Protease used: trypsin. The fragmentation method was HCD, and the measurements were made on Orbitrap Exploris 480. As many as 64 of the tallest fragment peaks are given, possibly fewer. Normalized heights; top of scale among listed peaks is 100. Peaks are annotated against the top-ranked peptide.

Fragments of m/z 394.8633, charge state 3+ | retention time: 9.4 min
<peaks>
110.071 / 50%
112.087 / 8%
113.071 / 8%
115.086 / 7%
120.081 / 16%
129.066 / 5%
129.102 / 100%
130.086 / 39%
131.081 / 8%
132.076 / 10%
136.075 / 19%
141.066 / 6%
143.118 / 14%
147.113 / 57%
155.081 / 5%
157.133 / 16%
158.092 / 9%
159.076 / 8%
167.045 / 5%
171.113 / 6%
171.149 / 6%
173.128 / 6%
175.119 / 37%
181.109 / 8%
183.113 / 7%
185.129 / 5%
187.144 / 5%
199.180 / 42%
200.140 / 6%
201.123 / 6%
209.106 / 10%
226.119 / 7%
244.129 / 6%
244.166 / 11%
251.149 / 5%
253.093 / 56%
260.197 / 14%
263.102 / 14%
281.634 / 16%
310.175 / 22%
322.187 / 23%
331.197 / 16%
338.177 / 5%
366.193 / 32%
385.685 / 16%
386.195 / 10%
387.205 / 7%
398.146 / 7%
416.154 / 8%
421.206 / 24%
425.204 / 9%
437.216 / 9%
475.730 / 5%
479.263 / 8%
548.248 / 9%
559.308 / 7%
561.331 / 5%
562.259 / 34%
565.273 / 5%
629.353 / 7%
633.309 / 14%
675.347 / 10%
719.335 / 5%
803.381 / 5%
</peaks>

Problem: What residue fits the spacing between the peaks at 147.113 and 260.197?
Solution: The spacing comes out at 113.084. That corresponds to leucine or isoleucine (L/I), residue mass 113.084.

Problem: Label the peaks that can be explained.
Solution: {"imm. H": 110.071, "y1-H2O": 129.102, "y1-NH3": 130.086, "y1": 147.113, "y2": 260.197, "y6++": 385.685, "y7++": 421.206, "y5": 633.309}

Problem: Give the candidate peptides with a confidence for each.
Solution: NQVAHDEELK
Posterior probability: 0.99
Alternatives: none close

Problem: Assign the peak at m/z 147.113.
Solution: The identity of the m/z 147.113 peak is y1: the last residue (K), charge 1+.

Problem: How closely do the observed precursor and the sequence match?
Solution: With a calculated m/z of 394.8632, the error comes to +0.3 ppm.

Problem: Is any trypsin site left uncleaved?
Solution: No missed cleavages.